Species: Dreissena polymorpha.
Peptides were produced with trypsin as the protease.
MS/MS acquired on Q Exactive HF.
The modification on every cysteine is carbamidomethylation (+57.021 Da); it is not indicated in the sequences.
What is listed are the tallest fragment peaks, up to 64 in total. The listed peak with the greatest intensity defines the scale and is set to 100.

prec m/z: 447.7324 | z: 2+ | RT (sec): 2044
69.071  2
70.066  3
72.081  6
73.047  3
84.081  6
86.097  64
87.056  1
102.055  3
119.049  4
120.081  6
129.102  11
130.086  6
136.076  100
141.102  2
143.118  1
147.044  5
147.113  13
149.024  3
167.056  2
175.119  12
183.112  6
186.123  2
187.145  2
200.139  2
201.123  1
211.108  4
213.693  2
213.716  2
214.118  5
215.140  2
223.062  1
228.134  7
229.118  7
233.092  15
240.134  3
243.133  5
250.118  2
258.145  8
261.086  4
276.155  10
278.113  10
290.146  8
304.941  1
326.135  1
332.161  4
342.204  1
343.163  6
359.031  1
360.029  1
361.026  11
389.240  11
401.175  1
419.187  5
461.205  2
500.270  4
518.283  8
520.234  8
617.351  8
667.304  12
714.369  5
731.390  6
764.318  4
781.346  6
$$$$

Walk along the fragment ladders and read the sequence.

Precursor m/z = 447.7324, charge = 2+, neutral mass = 893.450 Da.

y series, C-terminal residue first, counted from water plus a proton (19.018):
y1 147.113: +128.095 = K
y2 276.155: +129.042 = E
y3 389.240: +113.085 = L/I
y4 518.283: +129.043 = E
y5 617.351: +99.068 = V
The whole peptide (MH+) lies 277.11 above the last y ion, matching a gap (could be N + Y, in either order)

Together the steps give (277.11 Da)VELEK, with each open stretch written as its mass. Read L as L or I.

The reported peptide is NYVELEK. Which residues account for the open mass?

- NY: calculated 277.106, observed 277.11
Total: 893.449 Da calculated, 893.450 Da from the precursor.

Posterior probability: 0.95
Ion assignments:
147.113,y1
276.155,y2
389.240,y3
518.283,y4
617.351,y5
278.113,b2
129.102,y1-H2O
130.086,y1-NH3
258.145,y2-H2O
500.270,y4-H2O
261.086,b2-NH3
87.056,a1
250.118,a2
201.123,int VE-CO
211.108,int VE-H2O
215.140,int EL-CO
229.118,int VE
243.133,int EL
342.204,int VEL
72.081,Imm-V
84.081,Imm-K-NH3
86.097,Imm-L/I
102.055,Imm-E
136.076,Imm-Y